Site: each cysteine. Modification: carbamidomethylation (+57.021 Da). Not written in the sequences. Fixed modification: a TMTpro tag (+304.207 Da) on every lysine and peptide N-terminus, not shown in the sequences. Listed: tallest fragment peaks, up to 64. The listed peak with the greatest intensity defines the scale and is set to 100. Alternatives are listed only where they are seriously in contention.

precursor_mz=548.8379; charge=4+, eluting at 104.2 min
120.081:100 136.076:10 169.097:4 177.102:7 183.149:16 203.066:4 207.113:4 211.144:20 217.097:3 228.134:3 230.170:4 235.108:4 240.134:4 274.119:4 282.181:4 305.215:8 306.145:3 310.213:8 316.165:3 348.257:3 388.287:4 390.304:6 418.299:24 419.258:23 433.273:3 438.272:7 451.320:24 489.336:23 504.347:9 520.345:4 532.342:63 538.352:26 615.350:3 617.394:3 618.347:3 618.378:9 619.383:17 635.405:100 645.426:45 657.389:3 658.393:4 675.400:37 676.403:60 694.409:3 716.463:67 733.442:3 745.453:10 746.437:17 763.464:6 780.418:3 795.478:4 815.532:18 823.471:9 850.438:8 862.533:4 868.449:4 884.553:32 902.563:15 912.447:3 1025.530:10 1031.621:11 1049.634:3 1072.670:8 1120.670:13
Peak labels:
451.320 → y1 +K
538.352 → y2 +S
635.405 → y3 +P
763.464 → y4 +Q
862.533 → y5 +V
1072.670 → y7 +PL
419.258 → b1 +N
532.342 → b2 +I
645.426 → b3 +L
716.463 → b4 +A
815.532 → b5 +V
902.563 → b6 +S
1049.634 → b7 +F
1120.670 → b8 +A
520.345 → y2-H2O
617.394 → y3-H2O
618.378 → y3-NH3
745.453 → y4-H2O
746.437 → y4-NH3
884.553 → b6-H2O
1031.621 → b7-H2O
504.347 → a2
169.097 → int AP
183.149 → int PL-CO
207.113 → int SF-CO
211.144 → int PL
217.097 → int SF-H2O
228.134 → int VQ
235.108 → int SF
282.181 → int APL
306.145 → int SFA
310.213 → int PLV
316.165 → int FAP
438.272 → int PLVQ
120.081 → immonium F
305.215 → whole tag
Best hit: NILAVSFAPLVQPSK, probability 99%
PTMs: only the fixed ones; Elemental formula: C90[13C]14H172N20[15N]4O26; Theoretical neutral mass: 2191.3226 Da; Precursor mass error: -0.0 ppm; Share of listed intensity explained: 72%; Bond coverage: 13 of 14; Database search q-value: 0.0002; Protein match: Protein-L-isoaspartate O-methyltransferase domain-containing protein 1 (Pcmtd1, A0A8I5YBY9); Residues: 217-231; Species: Rattus norvegicus

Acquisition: The sample originates from Rattus norvegicus. Conditions of this sample: material: hippocampus; time: young adult (8 weeks old at start); tmt mix: ethanol gavage and water gavage rats; fraction: 3. Digestion: trypsin. Measurements were performed with Q Exactive HF as the instrument.